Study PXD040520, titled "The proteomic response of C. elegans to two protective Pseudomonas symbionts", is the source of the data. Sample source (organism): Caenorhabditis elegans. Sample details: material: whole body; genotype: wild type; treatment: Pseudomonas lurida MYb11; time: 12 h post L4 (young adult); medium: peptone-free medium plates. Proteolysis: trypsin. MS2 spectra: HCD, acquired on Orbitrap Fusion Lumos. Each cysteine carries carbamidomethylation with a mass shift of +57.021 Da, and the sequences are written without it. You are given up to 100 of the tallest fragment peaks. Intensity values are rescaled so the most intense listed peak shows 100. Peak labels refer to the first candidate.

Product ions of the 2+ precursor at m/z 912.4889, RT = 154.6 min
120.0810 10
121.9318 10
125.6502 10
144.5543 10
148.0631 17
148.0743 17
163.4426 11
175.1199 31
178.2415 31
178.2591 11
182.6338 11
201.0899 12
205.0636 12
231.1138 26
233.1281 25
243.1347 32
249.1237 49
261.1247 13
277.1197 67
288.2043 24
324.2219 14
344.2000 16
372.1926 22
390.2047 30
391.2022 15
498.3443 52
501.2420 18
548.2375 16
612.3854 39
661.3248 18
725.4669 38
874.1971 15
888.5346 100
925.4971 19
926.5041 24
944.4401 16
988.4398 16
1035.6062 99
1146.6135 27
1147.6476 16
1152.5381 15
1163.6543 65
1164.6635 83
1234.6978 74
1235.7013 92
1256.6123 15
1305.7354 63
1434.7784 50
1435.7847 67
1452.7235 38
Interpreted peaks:
mz,ion
888.5346,y7
1035.6062,y8
1235.7013,y10 iso1
1164.6635,y9 iso1
1234.6978,y10
1435.7847,y12 iso1
277.1197,b2
1163.6543,y9
1305.7354,y11
498.3443,y4
1434.7784,y12
249.1237,a2
612.3854,y5
725.4669,y6
243.1347,IE internal
175.1199,y1
390.2047,b3
288.2043,y2
372.1926,b3-18
501.2420,b4-18
661.3248,b6
391.2022,YIN internal
201.0899,EA internal
120.0810,immonium F
Best match: EFIEAAQFYINPILR (confidence 0.99)
Mods: none
Molecular formula: C87H130N20O23
Monoisotopic mass: 1822.9618 Da
Precursor error: +0.8 ppm
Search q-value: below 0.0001
Source protein: C-CAP/cofactor C-like domain-containing protein (cas-1, Q95YA9)
Protein positions: 868-882
Neutral mass: 1822.963 Da
Order taken from the database: E1-F2, P12-I13